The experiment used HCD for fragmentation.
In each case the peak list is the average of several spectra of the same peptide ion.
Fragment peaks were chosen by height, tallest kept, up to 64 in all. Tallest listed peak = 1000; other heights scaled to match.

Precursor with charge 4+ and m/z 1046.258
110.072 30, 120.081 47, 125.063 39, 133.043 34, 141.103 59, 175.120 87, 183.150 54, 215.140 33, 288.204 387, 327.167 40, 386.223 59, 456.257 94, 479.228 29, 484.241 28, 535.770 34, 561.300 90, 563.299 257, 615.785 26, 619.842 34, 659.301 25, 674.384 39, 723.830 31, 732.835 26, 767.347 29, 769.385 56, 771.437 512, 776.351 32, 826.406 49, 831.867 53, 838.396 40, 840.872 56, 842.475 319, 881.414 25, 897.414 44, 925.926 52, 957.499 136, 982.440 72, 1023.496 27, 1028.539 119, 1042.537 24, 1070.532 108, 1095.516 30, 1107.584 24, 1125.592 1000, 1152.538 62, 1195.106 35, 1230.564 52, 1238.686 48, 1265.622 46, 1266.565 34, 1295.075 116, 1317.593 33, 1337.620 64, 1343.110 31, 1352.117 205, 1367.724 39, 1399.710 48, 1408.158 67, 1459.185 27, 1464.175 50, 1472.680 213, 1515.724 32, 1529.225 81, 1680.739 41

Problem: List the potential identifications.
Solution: {"LRGEPSEGMLC(+57.02)SFSELGISDDHNGIIELPADAPIGTDIR": 0.99}

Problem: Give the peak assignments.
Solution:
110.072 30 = imm(H), 120.081 47 = imm(F), 125.063 39 = unknown, 133.043 34 = imm(C(cam)), 141.103 59 = unknown, 175.120 87 = y1, 183.150 54 = unknown, 215.140 33 = unknown, 288.204 387 = y2, 327.167 40 = unknown, 386.223 59 = y7 2+, 456.257 94 = b4, 479.228 29 = b9 2+, 484.241 28 = internal PIGTD, 535.770 34 = b10 2+, 561.300 90 = y5, 563.299 257 = y11 2+, 615.785 26 = b11 2+, 619.842 34 = y12 2+, 659.301 25 = b12 2+, 674.384 39 = y6, 723.830 31 = b13-H2O 2+, 732.835 26 = b13 2+, 767.347 29 = b14-H2O 2+, 769.385 56 = b7, 771.437 512 = y7, 776.351 32 = b14 2+, 826.406 49 = b8, 831.867 53 = b15-H2O 2+, 838.396 40 = unknown, 840.872 56 = b15 2+, 842.475 319 = y8, 881.414 25 = unknown, 897.414 44 = b16 2+, 925.926 52 = b17 2+, 957.499 136 = y9, 982.440 72 = unknown, 1023.496 27 = unknown, 1028.539 119 = y10, 1042.537 24 = a10, 1070.532 108 = b10, 1095.516 30 = unknown, 1107.584 24 = y11-H2O, 1125.592 1000 = y11, 1152.538 62 = unknown, 1195.106 35 = y23 2+, 1230.564 52 = b11, 1238.686 48 = y12, 1265.622 46 = unknown, 1266.565 34 = b23 2+, 1295.075 116 = b24 2+, 1317.593 33 = b12, 1337.620 64 = unknown, 1343.110 31 = b25-NH3 2+, 1352.117 205 = unknown, 1367.724 39 = y13, 1399.710 48 = unknown, 1408.158 67 = b26 2+, 1459.185 27 = unknown, 1464.175 50 = b27-NH3 2+, 1472.680 213 = b27 2+, 1515.724 32 = unknown, 1529.225 81 = b28 2+, 1680.739 41 = b15

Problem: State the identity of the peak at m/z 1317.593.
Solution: The annotation at m/z 1317.593 is b12, which stands for the first 12 residues (LRGEPSEGMLCS), charge 1+.

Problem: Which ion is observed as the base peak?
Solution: The ion observed at m/z 1125.592 is y11. It represents the last 11 residues (PADAPIGTDIR), charge 1+.

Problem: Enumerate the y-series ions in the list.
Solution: y1, y2, y5, y6, y7, y8, y9, y10, y11, y12, y13 and y23.